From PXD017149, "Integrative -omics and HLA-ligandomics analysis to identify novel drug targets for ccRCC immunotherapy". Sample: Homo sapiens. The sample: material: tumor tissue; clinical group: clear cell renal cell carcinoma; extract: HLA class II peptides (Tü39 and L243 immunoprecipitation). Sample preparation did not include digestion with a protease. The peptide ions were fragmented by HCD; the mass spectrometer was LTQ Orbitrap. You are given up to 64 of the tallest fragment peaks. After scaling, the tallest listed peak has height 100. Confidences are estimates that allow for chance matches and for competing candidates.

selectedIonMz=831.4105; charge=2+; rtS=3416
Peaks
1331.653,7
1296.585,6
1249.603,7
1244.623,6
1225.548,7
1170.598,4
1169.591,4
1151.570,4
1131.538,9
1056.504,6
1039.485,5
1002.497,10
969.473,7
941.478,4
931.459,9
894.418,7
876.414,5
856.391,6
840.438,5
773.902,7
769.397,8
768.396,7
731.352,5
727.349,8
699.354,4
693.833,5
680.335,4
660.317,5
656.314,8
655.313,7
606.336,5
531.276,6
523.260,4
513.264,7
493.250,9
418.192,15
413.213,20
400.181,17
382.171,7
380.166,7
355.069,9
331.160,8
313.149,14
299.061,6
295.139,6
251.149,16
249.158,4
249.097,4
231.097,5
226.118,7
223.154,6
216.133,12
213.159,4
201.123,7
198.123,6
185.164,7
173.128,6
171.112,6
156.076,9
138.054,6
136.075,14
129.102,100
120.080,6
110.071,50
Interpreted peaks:
m/z 110.071: immonium H
m/z 136.075: immonium Y
m/z 173.128: int. SL-CO
m/z 198.123: int. SK-H2O
m/z 201.123: int. SL
m/z 216.133: int. SK
m/z 223.154: int. HL-CO
m/z 251.149: int. HL
m/z 313.149: b3-H2O
m/z 331.160: b3
m/z 380.166: int. NQH
m/z 400.181: b4-H2O
m/z 413.213: y4
m/z 418.192: b4
m/z 493.250: int. LNQH
m/z 513.264: b5-H2O
m/z 523.260: y5-H2O
m/z 531.276: b5
m/z 655.313: y6
m/z 660.317: b6
m/z 693.833: b12++
m/z 731.352: b7
m/z 768.396: y7
m/z 876.414: b8-H2O
m/z 894.418: b8
m/z 931.459: y8
m/z 1002.497: y9
m/z 1131.538: y10
m/z 1244.623: y11
m/z 1249.603: b11
m/z 1331.653: y12
Potential peptides:
1) DSKSLEAYLNQHLSG	confident
Modifications: none; Chemical formula: C71H112N20O26; Theoretical neutral mass: 1660.8057 Da; Precursor mass error: +0.5 ppm; Share of listed intensity explained: 52%; Backbone bonds with an ion: 9 of 14; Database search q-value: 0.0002; Protein match: Acyl-CoA dehydrogenase family member 11 (ACAD11, Q709F0); Residues: 21-35; Protein's organism: Homo sapiens; Order not fixed by the main ion series: D1-K3, N10-Q11, L13-G15